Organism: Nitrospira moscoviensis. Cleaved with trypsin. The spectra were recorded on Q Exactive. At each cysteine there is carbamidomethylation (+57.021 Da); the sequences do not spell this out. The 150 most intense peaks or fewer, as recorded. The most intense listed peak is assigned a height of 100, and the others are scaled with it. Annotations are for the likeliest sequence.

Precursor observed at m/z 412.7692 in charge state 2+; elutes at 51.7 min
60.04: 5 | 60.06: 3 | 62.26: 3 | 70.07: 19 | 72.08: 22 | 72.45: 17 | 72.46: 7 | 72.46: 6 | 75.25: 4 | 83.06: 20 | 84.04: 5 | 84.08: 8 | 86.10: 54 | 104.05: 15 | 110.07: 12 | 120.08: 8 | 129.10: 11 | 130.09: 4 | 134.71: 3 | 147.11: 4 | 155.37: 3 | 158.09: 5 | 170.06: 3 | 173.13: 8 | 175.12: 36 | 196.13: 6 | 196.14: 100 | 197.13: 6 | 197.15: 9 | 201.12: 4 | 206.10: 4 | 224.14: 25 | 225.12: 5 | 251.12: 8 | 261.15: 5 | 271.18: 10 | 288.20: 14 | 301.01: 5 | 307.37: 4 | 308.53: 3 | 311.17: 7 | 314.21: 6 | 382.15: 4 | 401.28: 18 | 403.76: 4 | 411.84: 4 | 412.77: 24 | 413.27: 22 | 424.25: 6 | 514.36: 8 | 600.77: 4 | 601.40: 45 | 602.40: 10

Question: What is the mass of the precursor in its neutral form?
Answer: (m/z − 1.00728) × 2 = 823.524 Da.

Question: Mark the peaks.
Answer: 175.12 = y1 +R | 288.20 = y2 +L | 401.28 = y3 +I | 514.36 = y4 +L | 311.17 = b4 | 424.25 = b5 +L | 158.09 = y1-NH3 | 271.18 = y2-NH3 | 129.10 = a2 | 403.76 = parent-H2O++ | 412.77 = parent++ | 70.07 = immonium P | 72.08 = immonium V | 86.10 = immonium L/I | 413.27 = parent++ M+1

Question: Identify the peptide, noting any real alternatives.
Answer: GVGPLILR
Certainty: very strong, 98%

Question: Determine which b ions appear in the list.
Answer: b4 and b5.

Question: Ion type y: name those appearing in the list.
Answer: y1, y2, y3 and y4.

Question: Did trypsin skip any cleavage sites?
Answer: No.